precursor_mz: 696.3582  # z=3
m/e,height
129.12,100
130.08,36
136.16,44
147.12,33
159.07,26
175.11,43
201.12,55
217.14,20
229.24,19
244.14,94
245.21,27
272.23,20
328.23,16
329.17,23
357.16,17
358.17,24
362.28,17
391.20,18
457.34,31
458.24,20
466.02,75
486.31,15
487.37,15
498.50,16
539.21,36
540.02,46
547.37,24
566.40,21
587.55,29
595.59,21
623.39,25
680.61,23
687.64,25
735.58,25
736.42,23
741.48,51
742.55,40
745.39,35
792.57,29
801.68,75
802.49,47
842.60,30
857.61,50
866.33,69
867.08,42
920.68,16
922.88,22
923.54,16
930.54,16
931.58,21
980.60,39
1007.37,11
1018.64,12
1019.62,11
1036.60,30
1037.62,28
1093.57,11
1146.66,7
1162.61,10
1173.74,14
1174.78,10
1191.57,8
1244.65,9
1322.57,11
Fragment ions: 129.12 (b2), 159.07 (y3^2+), 175.11 (y1), 229.24 (y2-NH3), 244.14 (b3), 329.17 (a4), 357.16 (b4), 486.31 (b5), 587.55 (y11^2+), 680.61 (y13^2+), 741.48 (y7), 792.57 (y15-H2O^2+), 801.68 (y15^2+), 842.60 (y8), 866.33 (y16^2+), 922.88 (y17^2+), 1018.64 (y10-H2O), 1036.60 (y10), 1173.74 (y11), 1174.78 (y11 isotope), 1244.65 (y12)
Best hit: GADLEIEDAHGHTPLTLAAR
Confidence in the match: firm
Modifications: none | Chemical formula: C89H143N27O31 | Monoisotopic mass: 2086.0443 Da | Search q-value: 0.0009 | Residues whose order the peaks leave open: G1-A2, I6-E7, G11-H12, P14-L17

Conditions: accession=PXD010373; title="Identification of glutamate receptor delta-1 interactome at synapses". Species sampled: Mus musculus. Recorded for this sample: strain: Swiss; material: brain synaptic membrane fraction; time: postnatal day 15; extract: immunoprecipitation, on-bead tryptic digest. The digest was prepared with trypsin. Fragmentation by HCD; spectra measured on Orbitrap Fusion Lumos. MS2 resolution: low (0.5 m/z tolerance).